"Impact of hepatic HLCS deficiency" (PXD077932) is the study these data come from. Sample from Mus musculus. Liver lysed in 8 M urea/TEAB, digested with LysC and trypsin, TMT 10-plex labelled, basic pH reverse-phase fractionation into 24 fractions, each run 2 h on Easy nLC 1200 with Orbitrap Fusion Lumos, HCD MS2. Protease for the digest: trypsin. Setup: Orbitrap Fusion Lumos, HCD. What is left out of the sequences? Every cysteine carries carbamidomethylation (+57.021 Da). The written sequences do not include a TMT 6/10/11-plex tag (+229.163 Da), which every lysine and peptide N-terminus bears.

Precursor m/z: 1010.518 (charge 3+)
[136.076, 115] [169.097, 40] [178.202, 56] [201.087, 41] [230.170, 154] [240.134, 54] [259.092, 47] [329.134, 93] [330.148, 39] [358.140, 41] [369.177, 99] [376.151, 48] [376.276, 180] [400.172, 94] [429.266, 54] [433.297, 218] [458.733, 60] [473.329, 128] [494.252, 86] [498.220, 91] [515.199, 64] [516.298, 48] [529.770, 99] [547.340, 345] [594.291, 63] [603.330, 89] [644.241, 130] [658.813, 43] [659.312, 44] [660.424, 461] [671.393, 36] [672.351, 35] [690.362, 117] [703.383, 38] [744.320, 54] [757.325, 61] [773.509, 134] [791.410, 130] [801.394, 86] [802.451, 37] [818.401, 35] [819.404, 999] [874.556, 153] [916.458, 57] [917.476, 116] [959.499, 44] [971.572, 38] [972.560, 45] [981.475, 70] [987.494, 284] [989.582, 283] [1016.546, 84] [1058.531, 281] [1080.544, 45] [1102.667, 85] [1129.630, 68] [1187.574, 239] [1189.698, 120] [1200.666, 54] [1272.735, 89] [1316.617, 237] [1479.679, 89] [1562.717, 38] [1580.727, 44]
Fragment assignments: y1 = 376.28; y2 = 433.30; y3 = 547.34; y4 = 660.42; y5 = 773.51; y6 = 874.56; y7 = 989.58; y8 = 1102.67; y9 = 1189.70; b2 = 429.27; b3 = 516.30; b4 = 603.33; b5 = 690.36; b6 = 819.40; b7 = 916.46; b8 = 987.49; b9 = 1058.53; b10 = 1187.57; b11 = 1316.62; b12 = 1479.68; b13 = 1580.73; y7-H2O = 971.57; y7-NH3 = 972.56; y10-CH4SO = 1272.74; b5-H2O = 672.35; b6-H2O = 801.39; b13-H2O = 1562.72; a6 = 791.41; a8 = 959.50; internal-PA = 169.10; internal-AE = 201.09; internal-PAA = 240.13; internal-EE = 259.09; internal-EPAA = 369.18; internal-PAAEE = 498.22; imm(Y) = 136.08; tag ion = 230.17
Proposed peptide: AQSSSEPAAEEYTLM(ox)SIDTIINGK
Estimated confidence: firm, 99%
Calculated monoisotopic mass: 3028.5316 Da | Share of listed intensity explained: 76% | Bond coverage: 21 of 23 | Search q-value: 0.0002 | Taxon: Mus musculus | Measured neutral mass: 3028.532 Da | Order taken from the database: A1-Q2, L14-M15